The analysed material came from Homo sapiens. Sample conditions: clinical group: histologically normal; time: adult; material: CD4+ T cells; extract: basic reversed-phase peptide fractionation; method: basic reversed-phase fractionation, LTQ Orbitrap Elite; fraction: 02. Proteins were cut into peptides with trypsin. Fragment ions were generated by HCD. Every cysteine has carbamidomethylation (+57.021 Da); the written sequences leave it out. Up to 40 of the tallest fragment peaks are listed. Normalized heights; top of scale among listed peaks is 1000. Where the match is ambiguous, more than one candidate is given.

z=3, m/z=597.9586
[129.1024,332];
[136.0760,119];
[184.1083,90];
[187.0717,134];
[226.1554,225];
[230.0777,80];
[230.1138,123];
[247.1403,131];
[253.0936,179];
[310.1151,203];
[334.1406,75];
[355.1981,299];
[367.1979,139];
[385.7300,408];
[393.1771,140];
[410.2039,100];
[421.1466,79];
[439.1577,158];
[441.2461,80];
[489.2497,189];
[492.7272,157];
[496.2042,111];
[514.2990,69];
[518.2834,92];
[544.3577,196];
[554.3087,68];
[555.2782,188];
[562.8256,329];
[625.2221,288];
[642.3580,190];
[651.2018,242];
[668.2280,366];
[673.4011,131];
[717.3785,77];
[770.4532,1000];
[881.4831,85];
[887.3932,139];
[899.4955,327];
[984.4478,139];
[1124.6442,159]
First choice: [Carbamyl]-GEEGHDPKEPEQLRK
Probability: 0.99
Next best: none
Mass error: -0.4 ppm
Intensity explained: 64%
Bonds covered: 8 of 14
Measured neutral mass: 1790.854 Da
Interpreted peaks:
[129.1024,332] <y_1-18>;
[136.0760,119] <unknown>;
[184.1083,90] <unknown>;
[187.0717,134] <internal EG>;
[226.1554,225] <internal PK>;
[230.0777,80] <b_2>;
[230.1138,123] <unknown>;
[247.1403,131] <unknown>;
[253.0936,179] <internal HD>;
[310.1151,203] <internal GHD>;
[334.1406,75] <unknown>;
[355.1981,299] <internal PKE>;
[367.1979,139] <unknown>;
[385.7300,408] <y_6^2>;
[393.1771,140] <unknown>;
[410.2039,100] <unknown>;
[421.1466,79] <unknown>;
[439.1577,158] <internal EGHD>;
[441.2461,80] <y_7-18^2>;
[489.2497,189] <unknown>;
[492.7272,157] <unknown>;
[496.2042,111] <unknown>;
[514.2990,69] <y_8^2>;
[518.2834,92] <unknown>;
[544.3577,196] <y_4>;
[554.3087,68] <y_9-17^2>;
[555.2782,188] <unknown>;
[562.8256,329] <y_9^2>;
[625.2221,288] <unknown>;
[642.3580,190] <unknown>;
[651.2018,242] <unknown>;
[668.2280,366] <b_6>;
[673.4011,131] <y_5>;
[717.3785,77] <y_12^2>;
[770.4532,1000] <y_6>;
[881.4831,85] <y_7-18>;
[887.3932,139] <unknown>;
[899.4955,327] <y_7>;
[984.4478,139] <unknown>;
[1124.6442,159] <y_9>